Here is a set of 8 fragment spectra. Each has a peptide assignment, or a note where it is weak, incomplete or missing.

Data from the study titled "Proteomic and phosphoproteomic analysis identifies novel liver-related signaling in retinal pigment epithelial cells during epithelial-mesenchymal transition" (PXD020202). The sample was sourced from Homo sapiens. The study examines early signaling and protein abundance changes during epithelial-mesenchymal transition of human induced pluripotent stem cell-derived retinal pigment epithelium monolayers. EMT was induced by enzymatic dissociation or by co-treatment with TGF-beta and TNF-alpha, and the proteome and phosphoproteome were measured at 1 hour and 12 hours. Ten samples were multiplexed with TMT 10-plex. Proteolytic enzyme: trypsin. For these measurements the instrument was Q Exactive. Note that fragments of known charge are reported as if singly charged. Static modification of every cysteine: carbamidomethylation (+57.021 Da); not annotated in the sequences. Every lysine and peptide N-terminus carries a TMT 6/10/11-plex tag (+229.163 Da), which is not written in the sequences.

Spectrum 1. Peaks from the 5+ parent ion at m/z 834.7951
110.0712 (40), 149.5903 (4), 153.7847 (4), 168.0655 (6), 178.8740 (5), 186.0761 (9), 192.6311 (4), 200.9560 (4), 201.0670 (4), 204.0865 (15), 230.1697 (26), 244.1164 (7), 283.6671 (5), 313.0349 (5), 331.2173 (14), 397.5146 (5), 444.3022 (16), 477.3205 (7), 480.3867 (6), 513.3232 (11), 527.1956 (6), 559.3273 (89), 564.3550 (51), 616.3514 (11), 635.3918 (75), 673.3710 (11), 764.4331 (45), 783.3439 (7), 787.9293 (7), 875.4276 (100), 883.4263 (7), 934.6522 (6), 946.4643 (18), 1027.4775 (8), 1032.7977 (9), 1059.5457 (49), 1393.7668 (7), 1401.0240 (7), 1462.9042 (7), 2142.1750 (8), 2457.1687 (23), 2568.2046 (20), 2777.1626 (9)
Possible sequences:
#1 TLN[Deamidated]GGSDAQDGNQPQHNGESNEDSKDNHEASTK: 90%
Mods: deamidation on N3
Precursor error: +0.4 ppm
Source protein: PC4 and SFRS1-interacting protein (PSIP1, O75475)
Ions assigned:
110.0712 40 Imm-H
149.5903 4 unknown
153.7847 4 unknown
168.0655 6 unknown
178.8740 5 unknown
186.0761 9 unknown
192.6311 4 unknown
200.9560 4 unknown
201.0670 4 unknown
204.0865 15 unknown
230.1697 26 whole tag
244.1164 7 unknown
283.6671 5 unknown
313.0349 5 unknown
331.2173 14 b1
397.5146 5 unknown
444.3022 16 b2
477.3205 7 y2
480.3867 6 unknown
513.3232 11 unknown
527.1956 6 unknown
559.3273 89 b3
564.3550 51 y3
616.3514 11 b4
635.3918 75 y4
673.3710 11 b5
764.4331 45 y5
783.3439 7 unknown
787.9293 7 y10++
875.4276 100 b7
883.4263 7 unknown
934.6522 6 unknown
946.4643 18 b8
1027.4775 8 unknown
1032.7977 9 unknown
1059.5457 49 unknown
1393.7668 7 unknown
1401.0240 7 unknown
1462.9042 7 unknown
2142.1750 8 unknown
2457.1687 23 y18
2568.2046 20 y19-NH3
2777.1626 9 unknown

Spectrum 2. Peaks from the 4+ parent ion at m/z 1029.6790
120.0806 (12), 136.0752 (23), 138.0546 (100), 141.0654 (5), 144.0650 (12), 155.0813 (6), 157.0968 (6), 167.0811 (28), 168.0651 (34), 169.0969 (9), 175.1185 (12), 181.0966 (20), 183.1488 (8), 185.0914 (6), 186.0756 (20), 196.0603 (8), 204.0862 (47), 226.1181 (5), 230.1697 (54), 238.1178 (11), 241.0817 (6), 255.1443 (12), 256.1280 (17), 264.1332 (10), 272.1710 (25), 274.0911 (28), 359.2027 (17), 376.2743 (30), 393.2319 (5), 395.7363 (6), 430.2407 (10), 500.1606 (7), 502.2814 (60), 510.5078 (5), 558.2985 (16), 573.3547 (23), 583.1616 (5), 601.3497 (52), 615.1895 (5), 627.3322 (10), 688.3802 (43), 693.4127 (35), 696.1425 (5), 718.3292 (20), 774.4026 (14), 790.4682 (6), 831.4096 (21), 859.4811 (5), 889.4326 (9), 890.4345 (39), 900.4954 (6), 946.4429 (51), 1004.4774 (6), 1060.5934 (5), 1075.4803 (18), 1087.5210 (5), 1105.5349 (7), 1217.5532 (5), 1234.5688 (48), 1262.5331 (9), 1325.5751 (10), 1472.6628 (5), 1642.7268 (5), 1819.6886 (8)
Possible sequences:
#1 ASNVSSDGGTEPS[Phospho]ALVDDNGSEEDFSYEDLCQASPR picked at isotope +1: 50%
#2 ASNVSSDGGTEPSALVDDNGS[Phospho]EEDFSYEDLCQASPR picked at isotope +1: 25%
#3 ASNVSSDGGTEPS[Phospho]ALVDDN[Deamidated]GSEEDFSYEDLCQASPR: 25%
Source protein: Spermatogenesis-associated protein 13 (SPATA13, Q96N96)
Ions assigned, assuming the first:
120.0806 12 Imm-F
136.0752 23 Imm-Y
138.0546 100 unknown
141.0654 5 unknown
144.0650 12 unknown
155.0813 6 unknown
157.0968 6 SP-CO internal
167.0811 28 SP-H2O internal
168.0651 34 unknown
169.0969 9 unknown
175.1185 12 y1
181.0966 20 unknown
183.1488 8 unknown
185.0914 6 SP internal
186.0756 20 unknown
196.0603 8 unknown
204.0862 47 unknown
226.1181 5 unknown
230.1697 54 whole tag
238.1178 11 ASP-H2O internal
241.0817 6 unknown
255.1443 12 y2-NH3
256.1280 17 ASP internal
264.1332 10 unknown
272.1710 25 y2
274.0911 28 unknown
359.2027 17 y3
376.2743 30 unknown
393.2319 5 unknown
395.7363 6 unknown
430.2407 10 y4
500.1606 7 unknown
502.2814 60 b3
510.5078 5 unknown
558.2985 16 y5
573.3547 23 a4
583.1616 5 unknown
601.3497 52 b4
615.1895 5 unknown
627.3322 10 unknown
688.3802 43 b5
693.4127 35 unknown
696.1425 5 unknown
718.3292 20 y6
774.4026 14 unknown
790.4682 6 unknown
831.4096 21 y7
859.4811 5 unknown
889.4326 9 unknown
890.4345 39 b7
900.4954 6 unknown
946.4429 51 y8
1004.4774 6 b9
1060.5934 5 unknown
1075.4803 18 y9
1087.5210 5 b10-H2O
1105.5349 7 b10
1217.5532 5 b11-NH3
1234.5688 48 b11
1262.5331 9 unknown
1325.5751 10 y11
1472.6628 5 unknown
1642.7268 5 unknown
1819.6886 8 unknown

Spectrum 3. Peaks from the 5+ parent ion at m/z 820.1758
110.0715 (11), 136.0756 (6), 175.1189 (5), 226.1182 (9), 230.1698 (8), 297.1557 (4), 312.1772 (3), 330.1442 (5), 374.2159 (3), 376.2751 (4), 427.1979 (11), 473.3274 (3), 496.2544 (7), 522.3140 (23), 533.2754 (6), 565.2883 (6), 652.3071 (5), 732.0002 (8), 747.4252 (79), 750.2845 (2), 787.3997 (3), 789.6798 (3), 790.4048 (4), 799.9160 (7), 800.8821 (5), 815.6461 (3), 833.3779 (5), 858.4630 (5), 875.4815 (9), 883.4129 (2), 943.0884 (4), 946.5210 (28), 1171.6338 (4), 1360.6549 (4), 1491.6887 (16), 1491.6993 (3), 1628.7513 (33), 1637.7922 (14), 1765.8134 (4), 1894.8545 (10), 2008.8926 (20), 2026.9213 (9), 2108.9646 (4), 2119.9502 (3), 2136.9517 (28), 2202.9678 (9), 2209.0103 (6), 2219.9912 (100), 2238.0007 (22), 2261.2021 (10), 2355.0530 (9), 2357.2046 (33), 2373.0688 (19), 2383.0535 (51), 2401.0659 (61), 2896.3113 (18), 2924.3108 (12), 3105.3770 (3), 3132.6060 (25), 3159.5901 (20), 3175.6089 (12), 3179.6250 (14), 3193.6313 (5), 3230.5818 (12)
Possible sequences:
#1 SSEPVREDSSGMHHENQTYPPYS[Phospho]PQAQPQPIHR picked at isotope +1: 80%
#2 SSEPVREDSSGMHHENQTYPPY[Phospho]SPQAQPQPIHR picked at isotope +1: 10%
The fragments leave the site open.
Source protein: Tight junction protein 1 (TJP1, Q07157)
Ions assigned, assuming the first:
110.0715 11 Imm-H
136.0756 6 Imm-Y
175.1189 5 y1
226.1182 9 PQ internal
230.1698 8 whole tag
297.1557 4 PQA internal
312.1772 3 y2
330.1442 5 unknown
374.2159 3 y6++
376.2751 4 unknown
427.1979 11 unknown
473.3274 3 unknown
496.2544 7 unknown
522.3140 23 y4
533.2754 6 b3
565.2883 6 b8++
652.3071 5 unknown
732.0002 8 unknown
747.4252 79 y6
750.2845 2 PPYS[Phospho]PQ internal
787.3997 3 unknown
789.6798 3 unknown
790.4048 4 unknown
799.9160 7 unknown
800.8821 5 unknown
815.6461 3 unknown
833.3779 5 b20+++
858.4630 5 y7-NH3
875.4815 9 y7
883.4129 2 b14++
943.0884 4 unknown
946.5210 28 y8
1171.6338 4 y10
1360.6549 4 b11
1491.6887 16 unknown
1491.6993 3 b12
1628.7513 33 b13
1637.7922 14 unknown
1765.8134 4 b14
1894.8545 10 b15
2008.8926 20 b16
2026.9213 9 unknown
2108.9646 4 a17
2119.9502 3 unknown
2136.9517 28 b17
2202.9678 9 unknown
2209.0103 6 unknown
2219.9912 100 b18-H2O
2238.0007 22 b18
2261.2021 10 unknown
2355.0530 9 unknown
2357.2046 33 unknown
2373.0688 19 a19
2383.0535 51 b19-H2O
2401.0659 61 b19
2896.3113 18 unknown
2924.3108 12 b24-H3PO4
3105.3770 3 unknown
3132.6060 25 unknown
3159.5901 20 unknown
3175.6089 12 unknown
3179.6250 14 unknown
3193.6313 5 unknown
3230.5818 12 unknown

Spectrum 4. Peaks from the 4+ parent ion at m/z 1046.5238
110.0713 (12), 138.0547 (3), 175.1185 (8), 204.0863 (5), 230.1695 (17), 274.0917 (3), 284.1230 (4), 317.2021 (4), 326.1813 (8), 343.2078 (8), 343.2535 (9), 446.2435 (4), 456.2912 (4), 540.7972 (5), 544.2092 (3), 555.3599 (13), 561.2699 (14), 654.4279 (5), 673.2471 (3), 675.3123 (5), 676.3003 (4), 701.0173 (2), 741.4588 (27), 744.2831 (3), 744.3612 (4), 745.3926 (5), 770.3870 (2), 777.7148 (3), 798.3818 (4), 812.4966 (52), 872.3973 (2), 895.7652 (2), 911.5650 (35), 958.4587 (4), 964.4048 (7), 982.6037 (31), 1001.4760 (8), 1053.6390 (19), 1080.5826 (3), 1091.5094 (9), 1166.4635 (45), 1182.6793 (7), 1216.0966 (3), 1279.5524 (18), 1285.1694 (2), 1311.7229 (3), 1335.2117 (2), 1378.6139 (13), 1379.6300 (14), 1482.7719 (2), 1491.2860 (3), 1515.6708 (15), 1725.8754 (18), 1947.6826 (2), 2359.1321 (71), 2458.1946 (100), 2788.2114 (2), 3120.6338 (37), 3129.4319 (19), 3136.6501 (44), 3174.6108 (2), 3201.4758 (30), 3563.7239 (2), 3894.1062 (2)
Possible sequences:
#1 SEN[Deamidated]NSSNSDIVHVEKEEVPEGMEEAAVASVVLPAR picked at isotope +1: 90%
Mods: deamidation on N3
Source protein: Bcl-2-like protein 13 (BCL2L13, Q9BXK5)
Ions assigned:
110.0713 12 Imm-H
138.0547 3 unknown
175.1185 8 y1
204.0863 5 unknown
230.1695 17 whole tag
274.0917 3 unknown
284.1230 4 PEG internal
317.2021 4 b1
326.1813 8 y3-NH3
343.2078 8 y3
343.2535 9 unknown
446.2435 4 b2
456.2912 4 y4
540.7972 5 unknown
544.2092 3 PEGME internal
555.3599 13 y5
561.2699 14 b3
654.4279 5 y6
673.2471 3 PEGMEE internal
675.3123 5 b4
676.3003 4 unknown
701.0173 2 unknown
741.4588 27 y7
744.2831 3 unknown
744.3612 4 unknown
745.3926 5 EKEE internal
770.3870 2 unknown
777.7148 3 unknown
798.3818 4 b13-H2O++
812.4966 52 y8
872.3973 2 unknown
895.7652 2 unknown
911.5650 35 y9
958.4587 4 unknown
964.4048 7 unknown
982.6037 31 y10
1001.4760 8 unknown
1053.6390 19 y11
1080.5826 3 unknown
1091.5094 9 unknown
1166.4635 45 unknown
1182.6793 7 y12
1216.0966 3 unknown
1279.5524 18 unknown
1285.1694 2 y22++
1311.7229 3 y13
1335.2117 2 unknown
1378.6139 13 unknown
1379.6300 14 unknown
1482.7719 2 unknown
1491.2860 3 unknown
1515.6708 15 unknown
1725.8754 18 y17
1947.6826 2 unknown
2359.1321 71 unknown
2458.1946 100 unknown
2788.2114 2 unknown
3120.6338 37 unknown
3129.4319 19 b24
3136.6501 44 unknown
3174.6108 2 unknown
3201.4758 30 unknown
3563.7239 2 unknown
3894.1062 2 unknown

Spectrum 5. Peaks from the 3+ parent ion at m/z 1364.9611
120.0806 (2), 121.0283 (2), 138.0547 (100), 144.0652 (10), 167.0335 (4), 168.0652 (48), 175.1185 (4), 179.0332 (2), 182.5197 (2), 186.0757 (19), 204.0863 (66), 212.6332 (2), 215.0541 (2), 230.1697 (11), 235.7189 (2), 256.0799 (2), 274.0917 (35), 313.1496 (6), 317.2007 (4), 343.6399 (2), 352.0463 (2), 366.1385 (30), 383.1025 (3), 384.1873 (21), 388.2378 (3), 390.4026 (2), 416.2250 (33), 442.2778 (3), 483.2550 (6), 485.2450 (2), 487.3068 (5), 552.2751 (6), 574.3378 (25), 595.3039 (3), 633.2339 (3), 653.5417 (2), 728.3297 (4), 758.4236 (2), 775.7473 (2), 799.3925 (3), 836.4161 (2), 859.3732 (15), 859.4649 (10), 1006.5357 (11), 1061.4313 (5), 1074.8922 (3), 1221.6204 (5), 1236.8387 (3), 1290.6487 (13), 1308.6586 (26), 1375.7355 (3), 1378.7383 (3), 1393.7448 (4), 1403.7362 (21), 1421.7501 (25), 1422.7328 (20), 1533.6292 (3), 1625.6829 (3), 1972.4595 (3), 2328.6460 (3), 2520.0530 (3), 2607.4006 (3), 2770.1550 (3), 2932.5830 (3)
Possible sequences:
#1 SAVSPSTFNTSIPTNAVSVVSSVDSAQASDMGGES[Phospho]PGSR: 90%
Mods: phosphorylation on S35
Precursor error: -5.3 ppm
Source protein: Lipopolysaccharide-responsive and beige-like anchor protein (LRBA, P50851)
Ions assigned:
120.0806 2 Imm-F
121.0283 2 unknown
138.0547 100 unknown
144.0652 10 unknown
167.0335 4 unknown
168.0652 48 unknown
175.1185 4 y1
179.0332 2 unknown
182.5197 2 unknown
186.0757 19 unknown
204.0863 66 unknown
212.6332 2 unknown
215.0541 2 unknown
230.1697 11 whole tag
235.7189 2 unknown
256.0799 2 unknown
274.0917 35 unknown
313.1496 6 PTN internal
317.2007 4 b1
343.6399 2 unknown
352.0463 2 unknown
366.1385 30 unknown
383.1025 3 unknown
384.1873 21 PTNA internal
388.2378 3 b2
390.4026 2 unknown
416.2250 33 y4
442.2778 3 unknown
483.2550 6 PTNAV internal
485.2450 2 y5-H3PO4
487.3068 5 b3
552.2751 6 unknown
574.3378 25 b4
595.3039 3 unknown
633.2339 3 unknown
653.5417 2 unknown
728.3297 4 y8-H3PO4
758.4236 2 b6
775.7473 2 unknown
799.3925 3 unknown
836.4161 2 unknown
859.3732 15 y9-H3PO4
859.4649 10 b7
1006.5357 11 b8
1061.4313 5 y11-H3PO4
1074.8922 3 unknown
1221.6204 5 b10
1236.8387 3 unknown
1290.6487 13 b11-H2O
1308.6586 26 b11
1375.7355 3 unknown
1378.7383 3 unknown
1393.7448 4 a12
1403.7362 21 b12-H2O
1421.7501 25 b12
1422.7328 20 unknown
1533.6292 3 y16-H3PO4
1625.6829 3 unknown
1972.4595 3 unknown
2328.6460 3 unknown
2520.0530 3 unknown
2607.4006 3 unknown
2770.1550 3 unknown
2932.5830 3 unknown

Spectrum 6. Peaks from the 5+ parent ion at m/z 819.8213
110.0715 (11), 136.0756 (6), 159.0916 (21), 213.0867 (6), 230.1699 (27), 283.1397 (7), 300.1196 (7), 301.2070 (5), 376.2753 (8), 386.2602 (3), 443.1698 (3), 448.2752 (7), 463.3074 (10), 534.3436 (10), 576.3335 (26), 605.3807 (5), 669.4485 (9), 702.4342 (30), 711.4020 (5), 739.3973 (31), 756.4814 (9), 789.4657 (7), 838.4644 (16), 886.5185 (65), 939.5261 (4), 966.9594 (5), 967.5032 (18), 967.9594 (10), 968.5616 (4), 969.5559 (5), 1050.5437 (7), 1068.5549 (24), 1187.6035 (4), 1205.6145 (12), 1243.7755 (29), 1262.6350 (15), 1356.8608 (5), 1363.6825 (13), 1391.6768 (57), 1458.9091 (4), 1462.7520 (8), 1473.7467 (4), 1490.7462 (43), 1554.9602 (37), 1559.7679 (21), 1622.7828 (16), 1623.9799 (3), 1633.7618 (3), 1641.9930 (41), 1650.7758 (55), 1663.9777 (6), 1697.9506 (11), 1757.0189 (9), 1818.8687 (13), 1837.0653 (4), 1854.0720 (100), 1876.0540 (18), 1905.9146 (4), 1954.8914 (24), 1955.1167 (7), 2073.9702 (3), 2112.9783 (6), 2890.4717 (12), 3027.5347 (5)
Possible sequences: none found

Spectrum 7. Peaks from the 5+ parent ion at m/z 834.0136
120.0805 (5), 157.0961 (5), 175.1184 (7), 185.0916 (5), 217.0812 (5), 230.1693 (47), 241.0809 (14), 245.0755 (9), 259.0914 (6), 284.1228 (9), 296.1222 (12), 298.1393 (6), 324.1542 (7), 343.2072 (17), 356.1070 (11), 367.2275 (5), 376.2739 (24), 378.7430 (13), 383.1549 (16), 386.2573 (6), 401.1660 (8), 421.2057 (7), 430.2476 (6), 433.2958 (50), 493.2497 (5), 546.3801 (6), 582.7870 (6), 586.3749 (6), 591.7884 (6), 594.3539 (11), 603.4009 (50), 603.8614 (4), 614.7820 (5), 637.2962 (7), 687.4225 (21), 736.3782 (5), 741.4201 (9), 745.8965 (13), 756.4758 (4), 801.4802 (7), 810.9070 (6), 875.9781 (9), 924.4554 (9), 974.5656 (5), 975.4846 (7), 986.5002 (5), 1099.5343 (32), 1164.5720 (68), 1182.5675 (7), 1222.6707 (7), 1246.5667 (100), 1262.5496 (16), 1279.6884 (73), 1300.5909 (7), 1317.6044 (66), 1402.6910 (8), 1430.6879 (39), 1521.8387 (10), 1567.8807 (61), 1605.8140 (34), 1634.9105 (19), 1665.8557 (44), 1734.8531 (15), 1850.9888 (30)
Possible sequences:
#1 HNLFEDNM[Oxidation]ALPSESVSSLTDLKPPTGSNQAS[Phospho]PAR picked at isotope +1: 55%
#2 HNLFEDNM[Oxidation]ALPSESVSSLTDLKPPTGS[Phospho]NQASPAR picked at isotope +1: 20%
#3 HNLFEDNM[Oxidation]ALPSESVSSLTDLKPPT[Phospho]GSNQASPAR picked at isotope +1: 10%
The fragments leave the site open.
Source protein: Protein Niban 1 (NIBAN1, Q9BZQ8)
Ions assigned, assuming the first:
120.0805 5 Imm-F
157.0961 5 PS-CO internal
175.1184 7 y1
185.0916 5 PS internal
217.0812 5 SE internal
230.1693 47 whole tag
241.0809 14 unknown
245.0755 9 ED internal
259.0914 6 unknown
284.1228 9 unknown
296.1222 12 unknown
298.1393 6 unknown
324.1542 7 unknown
343.2072 17 y3
356.1070 11 unknown
367.2275 5 b1
376.2739 24 unknown
378.7430 13 unknown
383.1549 16 unknown
386.2573 6 unknown
401.1660 8 PSES internal
421.2057 7 unknown
430.2476 6 unknown
433.2958 50 unknown
493.2497 5 b6++
546.3801 6 unknown
582.7870 6 y12-H3PO4++
586.3749 6 DLK internal
591.7884 6 unknown
594.3539 11 b3
603.4009 50 unknown
603.8614 4 unknown
614.7820 5 b8-H2O++
637.2962 7 unknown
687.4225 21 TDLK internal
736.3782 5 unknown
741.4201 9 b4
745.8965 13 unknown
756.4758 4 unknown
801.4802 7 unknown
810.9070 6 unknown
875.9781 9 unknown
924.4554 9 y15++
974.5656 5 unknown
975.4846 7 unknown
986.5002 5 unknown
1099.5343 32 b7
1164.5720 68 y12-H3PO4
1182.5675 7 b8-CH4SO
1222.6707 7 unknown
1246.5667 100 b8
1262.5496 16 y12
1279.6884 73 unknown
1300.5909 7 unknown
1317.6044 66 b9
1402.6910 8 a10
1430.6879 39 b10
1521.8387 10 y13-H3PO4
1567.8807 61 unknown
1605.8140 34 unknown
1634.9105 19 y14-H3PO4
1665.8557 44 unknown
1734.8531 15 unknown
1850.9888 30 y16-H3PO4

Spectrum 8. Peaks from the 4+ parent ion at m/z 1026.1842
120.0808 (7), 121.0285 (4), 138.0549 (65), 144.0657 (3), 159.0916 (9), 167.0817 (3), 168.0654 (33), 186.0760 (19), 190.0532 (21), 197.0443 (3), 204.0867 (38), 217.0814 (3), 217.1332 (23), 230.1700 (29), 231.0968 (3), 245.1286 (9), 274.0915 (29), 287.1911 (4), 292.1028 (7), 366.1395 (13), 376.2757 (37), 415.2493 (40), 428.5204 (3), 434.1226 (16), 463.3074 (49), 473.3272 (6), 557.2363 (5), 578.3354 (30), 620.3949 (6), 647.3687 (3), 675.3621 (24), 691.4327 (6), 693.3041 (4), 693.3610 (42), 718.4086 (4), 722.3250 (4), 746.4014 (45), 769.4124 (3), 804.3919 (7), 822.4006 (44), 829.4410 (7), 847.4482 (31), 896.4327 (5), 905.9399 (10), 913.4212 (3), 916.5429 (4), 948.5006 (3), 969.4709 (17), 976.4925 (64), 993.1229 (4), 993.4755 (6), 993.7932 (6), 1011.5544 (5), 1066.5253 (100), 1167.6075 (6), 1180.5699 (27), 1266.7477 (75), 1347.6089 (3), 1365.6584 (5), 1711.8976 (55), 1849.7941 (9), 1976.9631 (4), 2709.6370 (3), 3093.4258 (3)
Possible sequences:
#1 GQPYATEWSDDES[Phospho]GNPFGGSETNGGANPFEDDSK picked at isotope +1: 20%
#2 GQPYATEWSDDESGNPFGGS[Phospho]ETNGGANPFEDDSK picked at isotope +1: 20%
#3 GQPYATEWS[Phospho]DDESGNPFGGSETNGGANPFEDDSK picked at isotope +1: 15%
#4 GQPYATEWS[Phospho]DDESGNPFGGSETN[Deamidated]GGANPFEDDSK: 15%
Ions assigned, assuming the first:
120.0808 7 Imm-F
121.0285 4 unknown
138.0549 65 unknown
144.0657 3 unknown
159.0916 9 Imm-W
167.0817 3 unknown
168.0654 33 unknown
186.0760 19 unknown
190.0532 21 unknown
197.0443 3 unknown
204.0867 38 unknown
217.0814 3 SE internal
217.1332 23 PF-CO internal
230.1700 29 whole tag
231.0968 3 TE internal
245.1286 9 PF internal
274.0915 29 unknown
287.1911 4 b1
292.1028 7 unknown
366.1395 13 unknown
376.2757 37 y1
415.2493 40 b2
428.5204 3 unknown
434.1226 16 unknown
463.3074 49 y2
473.3272 6 unknown
557.2363 5 unknown
578.3354 30 y3
620.3949 6 unknown
647.3687 3 a4
675.3621 24 b4
691.4327 6 unknown
693.3041 4 unknown
693.3610 42 y4
718.4086 4 a5
722.3250 4 unknown
746.4014 45 b5
769.4124 3 unknown
804.3919 7 y5-H2O
822.4006 44 y5
829.4410 7 b6-H2O
847.4482 31 b6
896.4327 5 unknown
905.9399 10 unknown
913.4212 3 unknown
916.5429 4 unknown
948.5006 3 a7
969.4709 17 y6
976.4925 64 b7
993.1229 4 unknown
993.4755 6 unknown
993.7932 6 unknown
1011.5544 5 unknown
1066.5253 100 y7
1167.6075 6 unknown
1180.5699 27 y8
1266.7477 75 unknown
1347.6089 3 b10-NH3
1365.6584 5 y11
1711.8976 55 unknown
1849.7941 9 unknown
1976.9631 4 unknown
2709.6370 3 unknown
3093.4258 3 unknown